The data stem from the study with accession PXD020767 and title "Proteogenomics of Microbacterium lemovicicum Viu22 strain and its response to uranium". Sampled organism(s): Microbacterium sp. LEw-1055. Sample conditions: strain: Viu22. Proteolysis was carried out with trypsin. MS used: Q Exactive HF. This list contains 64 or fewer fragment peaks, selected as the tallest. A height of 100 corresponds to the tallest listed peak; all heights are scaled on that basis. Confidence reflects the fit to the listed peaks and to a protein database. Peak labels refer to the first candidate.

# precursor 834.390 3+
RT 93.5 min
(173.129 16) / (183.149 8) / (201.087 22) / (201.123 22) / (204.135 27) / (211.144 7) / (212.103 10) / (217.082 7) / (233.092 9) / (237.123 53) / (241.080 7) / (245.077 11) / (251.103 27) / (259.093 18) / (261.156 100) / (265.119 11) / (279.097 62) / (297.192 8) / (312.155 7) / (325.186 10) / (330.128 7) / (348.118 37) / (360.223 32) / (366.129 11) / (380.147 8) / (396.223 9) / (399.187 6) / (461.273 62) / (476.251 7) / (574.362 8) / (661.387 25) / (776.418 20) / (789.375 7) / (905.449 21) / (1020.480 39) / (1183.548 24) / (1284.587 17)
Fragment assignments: 204.135 [y2], 261.156 [y3], 360.223 [y4], 461.273 [y5], 574.362 [y6], 661.387 [y7], 776.418 [y8], 905.449 [y9], 1020.480 [y10], 1183.548 [y11], 1284.587 [y12], 279.097 [b2], 366.129 [b3], 789.375 [b8], 348.118 [b3-H2O], 251.103 [a2], 173.129 [VT-CO internal], 183.149 [PL-CO internal], 201.087 [AE internal], 201.123 [VT internal], 211.144 [PL internal], 212.103 [GGP internal], 217.082 [DE-CO internal], 237.123 [TY-CO internal], 241.080 [EE-H2O internal], 245.077 [DE internal], 259.093 [EE internal], 265.119 [TY internal], 325.186 [GGPL internal], 330.128 [AEE internal], 380.147 [TYD internal]
Top candidate: YDSVGGPLAEEVTYDEDSITVGGK (prob. 0.99)
Modifications: none
Precursor neutral mass: 2500.148 Da
Order not fixed by the main ion series: Y1-D2, V4-L8, A9-V12, G23-K24